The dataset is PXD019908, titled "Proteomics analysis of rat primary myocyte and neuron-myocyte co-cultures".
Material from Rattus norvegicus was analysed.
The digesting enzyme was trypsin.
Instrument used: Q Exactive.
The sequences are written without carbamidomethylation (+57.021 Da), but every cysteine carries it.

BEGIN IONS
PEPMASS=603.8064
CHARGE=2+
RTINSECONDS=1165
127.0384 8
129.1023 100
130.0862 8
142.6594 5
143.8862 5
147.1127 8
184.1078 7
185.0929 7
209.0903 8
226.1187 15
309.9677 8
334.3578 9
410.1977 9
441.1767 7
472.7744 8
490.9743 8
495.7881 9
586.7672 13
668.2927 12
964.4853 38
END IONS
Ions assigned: y1 +K at 147.1127; y5 at 668.2927; y8 +PAK at 964.4853; y1-H2O at 129.1023; y1-NH3 at 130.0862; b2-NH3 at 226.1187
Shortlist: {"KNPAKYENDK": "90%"}
Modified residues: none | Calculated monoisotopic mass: 1205.6041 Da | Mass error: -4.8 ppm | Bonds covered: 3 of 9 | Protein's organism: Rattus norvegicus | Neutral mass: 1205.598 Da